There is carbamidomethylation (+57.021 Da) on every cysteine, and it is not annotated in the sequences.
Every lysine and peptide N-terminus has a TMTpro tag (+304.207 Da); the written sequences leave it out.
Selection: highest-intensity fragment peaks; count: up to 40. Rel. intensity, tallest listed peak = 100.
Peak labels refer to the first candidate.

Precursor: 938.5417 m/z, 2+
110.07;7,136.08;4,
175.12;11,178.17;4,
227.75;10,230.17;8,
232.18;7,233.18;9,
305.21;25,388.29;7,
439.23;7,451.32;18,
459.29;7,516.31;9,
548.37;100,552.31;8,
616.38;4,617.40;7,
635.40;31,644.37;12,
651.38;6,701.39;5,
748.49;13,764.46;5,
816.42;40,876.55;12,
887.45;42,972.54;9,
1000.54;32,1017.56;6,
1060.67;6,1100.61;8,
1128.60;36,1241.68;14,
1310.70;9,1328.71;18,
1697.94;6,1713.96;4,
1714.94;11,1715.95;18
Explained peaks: 451.32 is y1 +K | 548.37 is y2 +P | 635.40 is y3 +S | 748.49 is y4 +L | 876.55 is y5 +Q | 1060.67 is y7 +AI | 459.29 is b2 +PG | 516.31 is b3 +G | 644.37 is b4 +Q | 701.39 is b5 +G | 816.42 is b6 +D | 887.45 is b7 +A | 1000.54 is b8 +I | 1128.60 is b9 +Q | 1241.68 is b10 +L | 1328.71 is b11 +S | 617.40 is y3-18 | 1310.70 is b11-18 | 616.38 is a4 | 972.54 is a8 | 1100.61 is a9 | 305.21 is cleaved tag
Putative peptide: PGGQGDAIQLSPK, firm
Modifications: only the fixed ones
Molecular formula: C70[13C]14H140N18[15N]4O25
Precursor mass error: -1.2 ppm
Matched intensity: 77%
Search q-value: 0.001
Source protein: Rho guanine nucleotide exchange factor 16 (ARHGEF16, Q5VV41)
Order not shown by the fragments: P1-G2

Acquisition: Taxonomy: Homo sapiens. Protease for the digest: trypsin. Fragmentation | HCD.